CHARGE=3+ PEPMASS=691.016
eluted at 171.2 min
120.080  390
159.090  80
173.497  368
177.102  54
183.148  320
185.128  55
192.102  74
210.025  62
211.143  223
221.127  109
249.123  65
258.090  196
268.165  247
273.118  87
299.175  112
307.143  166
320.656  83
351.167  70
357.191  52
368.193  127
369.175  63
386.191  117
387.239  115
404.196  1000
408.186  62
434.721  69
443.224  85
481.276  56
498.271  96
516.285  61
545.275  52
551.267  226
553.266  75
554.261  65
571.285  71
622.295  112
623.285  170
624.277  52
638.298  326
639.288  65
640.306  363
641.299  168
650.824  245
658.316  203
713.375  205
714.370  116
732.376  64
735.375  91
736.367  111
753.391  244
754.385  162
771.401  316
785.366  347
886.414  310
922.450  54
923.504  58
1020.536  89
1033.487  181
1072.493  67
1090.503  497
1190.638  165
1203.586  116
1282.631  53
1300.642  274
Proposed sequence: QGLSGQSLPLGFTFSFPC[Carbamidomethyl]K
Reliability: secure
Other contenders: nothing close
PTMs: carbamidomethylation on C18 | Theoretical neutral mass: 2070.0244 Da | Intensity explained: 69% | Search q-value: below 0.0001 | Precursor neutral mass: 2070.026 Da | Residues whose order the peaks leave open: Q1-L3, S4-G5, C18-K19
Annotated peaks: [(404.196, "y3"), (1090.503, "y9"), (120.080, "immonium F"), (640.306, "b7-H2O"), (785.366, "y6"), (638.298, "y5"), (183.148, "internal-LP-CO"), (771.401, "b8"), (886.414, "y7"), (1300.642, "y11"), (268.165, "internal-PLG"), (650.824, "y11(2+)"), (753.391, "b8-H2O"), (551.267, "y4"), (211.143, "internal-LP"), (658.316, "b7"), (258.090, "internal-PC[Carbamidomethyl]"), (1033.487, "y8"), (307.143, "y2"), (368.193, "b4-H2O"), (1203.586, "y10"), (299.175, "b3"), (221.127, "internal-FT-CO"), (273.118, "internal-SGQ"), (443.224, "b5"), (571.285, "b6"), (1072.493, "y9-H2O"), (249.123, "internal-FT"), (554.261, "b6-NH3"), (369.175, "b4-NH3"), (516.285, "internal-PLGFT"), (1282.631, "y11-H2O")]

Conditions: Sample source (organism): Mus musculus. The peptides come from proteins digested with trypsin. Spectra were acquired by HCD fragmentation; the instrument was Orbitrap Fusion Lumos.